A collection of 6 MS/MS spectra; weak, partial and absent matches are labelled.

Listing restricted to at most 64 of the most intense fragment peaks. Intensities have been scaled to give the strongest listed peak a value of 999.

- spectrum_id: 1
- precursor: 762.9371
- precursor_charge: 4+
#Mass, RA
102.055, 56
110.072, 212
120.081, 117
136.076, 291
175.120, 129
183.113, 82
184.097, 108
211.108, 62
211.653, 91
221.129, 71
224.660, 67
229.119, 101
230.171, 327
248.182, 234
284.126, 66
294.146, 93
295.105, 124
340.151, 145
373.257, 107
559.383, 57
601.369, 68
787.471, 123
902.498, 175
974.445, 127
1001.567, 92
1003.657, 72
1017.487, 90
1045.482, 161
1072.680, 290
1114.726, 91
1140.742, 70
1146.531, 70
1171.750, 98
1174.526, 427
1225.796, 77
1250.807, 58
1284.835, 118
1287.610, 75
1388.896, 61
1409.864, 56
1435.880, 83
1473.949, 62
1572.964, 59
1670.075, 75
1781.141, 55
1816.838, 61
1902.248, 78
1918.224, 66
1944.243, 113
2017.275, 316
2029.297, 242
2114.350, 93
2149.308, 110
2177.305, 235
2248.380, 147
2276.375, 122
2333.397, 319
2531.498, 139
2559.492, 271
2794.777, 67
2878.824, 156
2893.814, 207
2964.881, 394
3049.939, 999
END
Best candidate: unidentified
Measured neutral mass: 3047.719 Da

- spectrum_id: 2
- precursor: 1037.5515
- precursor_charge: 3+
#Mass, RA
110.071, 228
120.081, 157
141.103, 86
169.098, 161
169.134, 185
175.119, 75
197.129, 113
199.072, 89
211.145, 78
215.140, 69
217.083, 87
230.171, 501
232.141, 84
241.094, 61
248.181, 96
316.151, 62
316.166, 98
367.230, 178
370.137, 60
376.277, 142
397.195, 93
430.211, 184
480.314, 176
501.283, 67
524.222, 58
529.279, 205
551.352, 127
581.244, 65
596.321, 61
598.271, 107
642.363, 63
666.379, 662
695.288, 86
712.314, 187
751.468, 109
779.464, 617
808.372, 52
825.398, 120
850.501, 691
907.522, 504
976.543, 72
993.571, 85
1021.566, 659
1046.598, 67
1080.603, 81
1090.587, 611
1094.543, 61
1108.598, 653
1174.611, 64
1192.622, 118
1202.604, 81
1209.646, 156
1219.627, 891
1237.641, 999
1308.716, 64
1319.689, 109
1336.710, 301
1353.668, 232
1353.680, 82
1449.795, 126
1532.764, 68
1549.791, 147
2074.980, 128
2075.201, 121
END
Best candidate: unknown
Measured neutral mass: 3109.633 Da

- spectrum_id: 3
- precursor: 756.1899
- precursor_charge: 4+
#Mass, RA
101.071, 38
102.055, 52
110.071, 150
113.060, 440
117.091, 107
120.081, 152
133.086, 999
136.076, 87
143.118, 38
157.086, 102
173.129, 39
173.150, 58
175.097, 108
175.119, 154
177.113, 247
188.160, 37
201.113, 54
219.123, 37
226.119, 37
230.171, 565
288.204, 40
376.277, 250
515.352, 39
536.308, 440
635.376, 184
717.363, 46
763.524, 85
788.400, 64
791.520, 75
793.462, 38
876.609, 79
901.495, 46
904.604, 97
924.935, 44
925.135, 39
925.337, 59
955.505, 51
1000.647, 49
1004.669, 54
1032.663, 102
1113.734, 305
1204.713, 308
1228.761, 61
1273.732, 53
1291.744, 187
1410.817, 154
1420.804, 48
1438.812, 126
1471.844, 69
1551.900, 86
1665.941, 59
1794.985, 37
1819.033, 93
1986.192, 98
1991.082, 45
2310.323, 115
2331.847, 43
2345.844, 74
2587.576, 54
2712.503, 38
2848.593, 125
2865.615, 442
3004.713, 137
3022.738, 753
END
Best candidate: (+229.16)-AGTEEAIVYSDIDLK(+229.16)K(+229.16)LAEIR
Conf.: 75%
Measured neutral mass: 3020.730 Da
Ion assignments: y1+ at 175.119; y2+ at 288.204; b5+ at 717.363; b6+ at 788.400; y18-NH3++ at 1273.732; Imm-E at 102.055; Imm-Y at 136.076; whole tag at 230.171

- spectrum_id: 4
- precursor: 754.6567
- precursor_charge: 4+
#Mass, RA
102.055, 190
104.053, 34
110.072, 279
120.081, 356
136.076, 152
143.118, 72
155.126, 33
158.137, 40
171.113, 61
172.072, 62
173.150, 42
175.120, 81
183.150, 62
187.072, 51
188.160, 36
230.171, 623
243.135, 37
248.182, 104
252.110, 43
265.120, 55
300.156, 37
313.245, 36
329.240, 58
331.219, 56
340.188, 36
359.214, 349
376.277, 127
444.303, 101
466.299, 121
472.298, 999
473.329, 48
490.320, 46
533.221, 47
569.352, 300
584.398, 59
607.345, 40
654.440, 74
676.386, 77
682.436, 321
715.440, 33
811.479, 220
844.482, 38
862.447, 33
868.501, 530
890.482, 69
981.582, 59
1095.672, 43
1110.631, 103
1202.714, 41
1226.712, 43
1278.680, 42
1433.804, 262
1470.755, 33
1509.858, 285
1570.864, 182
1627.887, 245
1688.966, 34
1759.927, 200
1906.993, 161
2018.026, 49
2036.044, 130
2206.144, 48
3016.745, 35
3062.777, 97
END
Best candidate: (+229.16)-EIPIEGLEFMGHGK(+229.16)EK(+229.16)PENSS
Conf.: 99%
Mods: a TMT 6/10/11-plex tag on the N-terminus, a TMT 6/10/11-plex tag on K14 and a TMT 6/10/11-plex tag on K16
Formula: C125[13C]12H218N29[15N]3O41S
Share of listed intensity explained: 69%
Bonds covered: 13 of 20
Measured neutral mass: 3014.598 Da
Ion assignments: y5+ at 533.221; y6+ at 890.482; y9+ at 1433.804; y10+ at 1570.864; y11+ at 1627.887; b1+ at 359.214; b2+ at 472.298; b3+ at 569.352; b4+ at 682.436; b5+ at 811.479; b6+ at 868.501; b7+ at 981.582; b8+ at 1110.631; y14-NH3+ at 2018.026; a1+ at 331.219; a2+ at 444.303; a4+ at 654.440; int GL-CO at 143.118; int GL at 171.113; int EG at 187.072; int IE at 243.135; int GHG at 252.110; int IEG at 300.156; int PIE at 340.188; Imm-E at 102.055; Imm-M at 104.053; Imm-H at 110.072; Imm-F at 120.081; whole tag at 230.171

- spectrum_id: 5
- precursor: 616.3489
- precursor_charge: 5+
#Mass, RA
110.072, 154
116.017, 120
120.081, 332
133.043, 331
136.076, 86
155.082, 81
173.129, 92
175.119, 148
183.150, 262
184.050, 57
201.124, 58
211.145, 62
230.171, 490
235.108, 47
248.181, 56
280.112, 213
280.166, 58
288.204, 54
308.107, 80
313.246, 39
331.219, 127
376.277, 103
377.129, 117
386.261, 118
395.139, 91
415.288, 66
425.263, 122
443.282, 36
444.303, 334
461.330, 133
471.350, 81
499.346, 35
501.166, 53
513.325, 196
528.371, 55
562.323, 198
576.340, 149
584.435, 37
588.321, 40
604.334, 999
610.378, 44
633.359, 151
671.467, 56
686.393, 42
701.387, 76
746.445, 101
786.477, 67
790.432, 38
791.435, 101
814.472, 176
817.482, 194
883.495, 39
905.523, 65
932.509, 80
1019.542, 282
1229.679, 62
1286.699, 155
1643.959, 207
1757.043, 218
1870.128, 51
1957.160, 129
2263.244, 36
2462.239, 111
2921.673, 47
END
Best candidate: (+229.16)-TLC(+57.02)PLC(+57.02)FSILK(+229.16)GPISDALAHHLR
Conf.: 99%
Mods: a TMT 6/10/11-plex tag on the N-terminus, carbamidomethylation on C3, carbamidomethylation on C6 and a TMT 6/10/11-plex tag on K11
Formula: C133[13C]8H231N35[15N]2O35S2
Share of listed intensity explained: 80%
Bonds covered: 20 of 22
Measured neutral mass: 3076.708 Da
Ion assignments: y1+ at 175.119; y2+ at 288.204; y3+ at 425.263; y4+ at 562.323; y5+ at 633.359; y6+ at 746.445; y7+ at 817.482; y8+ at 932.509; y9+ at 1019.542; y11+ at 1229.679; y12+ at 1286.699; y13+ at 1643.959; y14+ at 1757.043; y15+ at 1870.128; y16+ at 1957.160; b1+ at 331.219; b2+ at 444.303; b3+ at 604.334; b4+ at 701.387; b5+ at 814.472; a3+ at 576.340; a5+ at 786.477; int GP at 155.082; int SI-CO at 173.129; int PL-CO at 183.150; int SI at 201.124; int PL at 211.145; int FS at 235.108; int C(+57.02)F-CO at 280.112; int C(+57.02)F at 308.107; int C(+57.02)FS-H2O at 377.129; int C(+57.02)FS at 395.139; int K(+229.16)G at 415.288; int LK(+229.16) at 471.350; int LK(+229.16)G at 528.371; int ILK(+229.16) at 584.435; int SILK(+229.16) at 671.467; Imm-H at 110.072; Imm-F at 120.081; Imm-C(cam) at 133.043; whole tag at 230.171

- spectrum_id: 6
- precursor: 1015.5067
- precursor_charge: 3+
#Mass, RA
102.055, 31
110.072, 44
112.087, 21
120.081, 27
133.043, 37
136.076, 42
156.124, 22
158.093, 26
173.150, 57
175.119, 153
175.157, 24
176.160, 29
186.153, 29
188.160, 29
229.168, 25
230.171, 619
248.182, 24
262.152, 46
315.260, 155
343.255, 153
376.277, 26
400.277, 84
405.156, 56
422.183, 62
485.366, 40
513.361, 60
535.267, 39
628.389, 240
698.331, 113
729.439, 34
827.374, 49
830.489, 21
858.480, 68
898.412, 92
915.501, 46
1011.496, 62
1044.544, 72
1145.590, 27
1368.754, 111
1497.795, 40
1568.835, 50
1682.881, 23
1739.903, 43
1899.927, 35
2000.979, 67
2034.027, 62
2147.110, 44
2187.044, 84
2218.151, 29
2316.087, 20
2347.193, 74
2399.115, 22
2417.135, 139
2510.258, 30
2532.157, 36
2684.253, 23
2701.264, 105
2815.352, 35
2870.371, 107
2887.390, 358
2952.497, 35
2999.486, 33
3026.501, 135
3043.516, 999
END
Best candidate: (+229.16)-IGLDTEGETC(+57.02)GNAEK(+229.16)LAEYIC(+57.02)SR
Conf.: 99%
Mods: a TMT 6/10/11-plex tag on the N-terminus, carbamidomethylation on C10, a TMT 6/10/11-plex tag on K15 and carbamidomethylation on C21
Formula: C122[13C]8H212N32[15N]2O45S2
Share of listed intensity explained: 61%
Bonds covered: 22 of 22
Measured neutral mass: 3043.498 Da
Ion assignments: y1+ at 175.119; y2+ at 262.152; y3+ at 422.183; y4+ at 535.267; y5+ at 698.331; y6+ at 827.374; y7+ at 898.412; y8+ at 1011.496; y9+ at 1368.754; y10+ at 1497.795; y11+ at 1568.835; y12+ at 1682.881; y13+ at 1739.903; y14+ at 1899.927; y15+ at 2000.979; y17+ at 2187.044; y18+ at 2316.087; y19+ at 2417.135; y20+ at 2532.157; b1+ at 343.255; b2+ at 400.277; b3+ at 513.361; b4+ at 628.389; b5+ at 729.439; b6+ at 858.480; b7+ at 915.501; b8+ at 1044.544; b9+ at 1145.590; b15+ at 2034.027; b16+ at 2147.110; b17+ at 2218.151; b18+ at 2347.193; b19+ at 2510.258; y1-NH3+ at 158.093; y3-NH3+ at 405.156; y19-H2O+ at 2399.115; y22-H2O+ at 2684.253; a1+ at 315.260; a3+ at 485.366; a6+ at 830.489; Imm-E at 102.055; Imm-R-NH3 at 112.087; Imm-C(cam) at 133.043; Imm-Y at 136.076; whole tag at 230.171

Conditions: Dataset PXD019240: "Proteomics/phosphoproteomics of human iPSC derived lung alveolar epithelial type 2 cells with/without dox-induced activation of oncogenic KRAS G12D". The sample material stems from Homo sapiens. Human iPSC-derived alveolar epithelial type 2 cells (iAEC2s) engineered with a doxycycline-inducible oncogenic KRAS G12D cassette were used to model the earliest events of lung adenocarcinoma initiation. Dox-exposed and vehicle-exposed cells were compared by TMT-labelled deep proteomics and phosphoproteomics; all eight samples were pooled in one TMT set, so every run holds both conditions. The enzyme used for digestion was trypsin. Source instrument: Q Exactive HF-X. Where isotope peaks gave a fragment's charge, it was converted to its singly charged m/z.